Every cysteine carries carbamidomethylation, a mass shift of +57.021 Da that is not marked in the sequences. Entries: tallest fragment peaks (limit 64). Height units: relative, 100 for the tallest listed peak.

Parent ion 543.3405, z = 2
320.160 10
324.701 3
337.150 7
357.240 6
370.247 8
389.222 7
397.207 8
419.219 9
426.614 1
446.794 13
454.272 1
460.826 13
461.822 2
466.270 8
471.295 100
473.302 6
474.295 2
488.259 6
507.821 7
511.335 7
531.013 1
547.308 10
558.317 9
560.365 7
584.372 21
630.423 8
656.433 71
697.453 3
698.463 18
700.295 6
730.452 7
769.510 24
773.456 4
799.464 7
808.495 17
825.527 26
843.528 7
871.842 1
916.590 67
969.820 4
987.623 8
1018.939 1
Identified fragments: y4 471.30 | y5 584.37 | y6 697.45 | y7 825.53 | b3 389.22 | y4-NH3 454.27 | y7-NH3 808.50
Match: LFQLIPNLK (confident)
Modified residues: none
Calculated monoisotopic mass: 1084.6645 Da
Error: +1.8 ppm
Share of listed intensity explained: 32%
Cleavages seen: 4 of 8
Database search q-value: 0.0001

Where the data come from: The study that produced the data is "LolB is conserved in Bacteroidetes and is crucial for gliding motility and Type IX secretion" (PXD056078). Material from Flavobacterium johnsoniae was analysed. The enzyme used for digestion was trypsin. Which instrument? timsTOF Pro.